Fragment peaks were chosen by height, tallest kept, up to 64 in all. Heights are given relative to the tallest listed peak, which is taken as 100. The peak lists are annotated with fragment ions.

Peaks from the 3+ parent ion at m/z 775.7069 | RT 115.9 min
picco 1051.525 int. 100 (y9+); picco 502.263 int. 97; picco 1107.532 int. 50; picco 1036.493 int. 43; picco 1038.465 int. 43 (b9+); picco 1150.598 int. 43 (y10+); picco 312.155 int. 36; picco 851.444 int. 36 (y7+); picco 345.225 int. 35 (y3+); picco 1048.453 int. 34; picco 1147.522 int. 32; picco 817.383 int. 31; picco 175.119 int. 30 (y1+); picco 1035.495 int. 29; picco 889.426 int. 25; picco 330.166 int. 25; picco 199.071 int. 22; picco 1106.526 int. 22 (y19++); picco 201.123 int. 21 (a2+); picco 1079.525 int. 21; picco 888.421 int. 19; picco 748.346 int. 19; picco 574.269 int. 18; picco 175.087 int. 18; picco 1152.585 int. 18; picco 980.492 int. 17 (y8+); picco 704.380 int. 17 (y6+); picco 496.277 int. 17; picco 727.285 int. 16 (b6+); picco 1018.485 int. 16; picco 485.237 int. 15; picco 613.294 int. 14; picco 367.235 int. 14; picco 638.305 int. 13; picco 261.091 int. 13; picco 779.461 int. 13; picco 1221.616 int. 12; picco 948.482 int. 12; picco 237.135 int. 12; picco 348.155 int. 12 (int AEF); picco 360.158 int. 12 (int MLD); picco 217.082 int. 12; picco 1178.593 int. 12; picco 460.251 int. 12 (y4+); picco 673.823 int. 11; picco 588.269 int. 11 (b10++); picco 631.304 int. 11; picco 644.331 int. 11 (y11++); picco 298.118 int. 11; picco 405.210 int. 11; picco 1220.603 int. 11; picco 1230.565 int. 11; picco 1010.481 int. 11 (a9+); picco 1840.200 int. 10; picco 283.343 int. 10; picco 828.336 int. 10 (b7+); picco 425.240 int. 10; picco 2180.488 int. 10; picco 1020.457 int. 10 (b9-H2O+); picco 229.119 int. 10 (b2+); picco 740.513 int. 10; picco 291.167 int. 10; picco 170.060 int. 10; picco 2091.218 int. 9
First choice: LDNC(cam)HSTPLHVAEFMLDVAR
Posterior probability: 0.99
Precursor error: -2.3 ppm
Explained intensity: 36%
Bond coverage: 13 of 19
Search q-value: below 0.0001
Taxon: Dicentrarchus labrax
Neutral mass: 2324.099 Da
Another precursor seems to contribute: ESIIAFAWEPNGSK, charge 2, m/z 774.89; its peaks: 217.08 -> b2+, 291.17 -> y3+, 330.17 -> b3+, 405.21 -> y4+, 502.26 -> y5+, 631.30 -> y6+, 817.38 -> y7+, 888.42 -> y8+, 1035.50 -> y9+

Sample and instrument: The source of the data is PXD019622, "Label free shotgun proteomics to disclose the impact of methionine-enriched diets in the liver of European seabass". The sample comes from Dicentrarchus labrax. Conditions of this sample: material: liver; time: 85 days of feeding. Proteolysis: trypsin. Data acquired on Q Exactive.